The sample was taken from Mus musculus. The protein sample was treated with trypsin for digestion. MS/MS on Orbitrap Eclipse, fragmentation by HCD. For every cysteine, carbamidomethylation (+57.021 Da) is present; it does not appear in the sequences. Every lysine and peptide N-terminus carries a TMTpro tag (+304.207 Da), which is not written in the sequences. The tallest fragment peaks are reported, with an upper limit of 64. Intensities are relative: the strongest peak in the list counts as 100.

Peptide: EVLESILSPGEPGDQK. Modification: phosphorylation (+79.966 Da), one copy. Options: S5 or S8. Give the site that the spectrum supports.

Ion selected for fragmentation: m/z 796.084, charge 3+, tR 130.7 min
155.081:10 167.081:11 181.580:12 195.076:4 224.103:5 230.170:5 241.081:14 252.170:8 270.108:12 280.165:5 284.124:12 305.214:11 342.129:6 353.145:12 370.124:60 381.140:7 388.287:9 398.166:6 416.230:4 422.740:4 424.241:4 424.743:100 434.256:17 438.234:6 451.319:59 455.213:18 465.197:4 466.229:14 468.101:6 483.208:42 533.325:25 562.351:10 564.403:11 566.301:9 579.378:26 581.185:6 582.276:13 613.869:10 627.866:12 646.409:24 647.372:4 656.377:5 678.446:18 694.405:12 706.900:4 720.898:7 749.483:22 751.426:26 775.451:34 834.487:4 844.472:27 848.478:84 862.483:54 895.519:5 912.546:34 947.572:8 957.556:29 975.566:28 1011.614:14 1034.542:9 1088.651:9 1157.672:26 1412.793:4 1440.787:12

The location is S8: EVLESILS(+79.97)PGEPGDQK. Agreement with b5 at 862.483, b6 at 975.566 and b7 at 1088.651 is found for S8 but not for S5.

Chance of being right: 99%
Annotation: 451.319 y1 | 579.378 y2 | 694.405 y3 | 751.426 y4 | 848.478 y5 | 424.743 y5^2 | 1034.542 y7 | 566.301 y8^2 | 434.256 b1 | 533.325 b2 | 646.409 b3 | 775.451 b4 | 862.483 b5 | 975.566 b6 | 1088.651 b7 | 562.351 y2-17 | 416.230 y5-17^2 | 844.472 b5-18 | 957.556 b6-18 | 1157.672 b8-98 | 1440.787 b11-98 | 834.487 a5 | 947.572 a6 | 155.081 PG internal | 270.108 PGD internal | 284.124 PGE internal | 398.166 PGDQ internal | 305.214 whole tag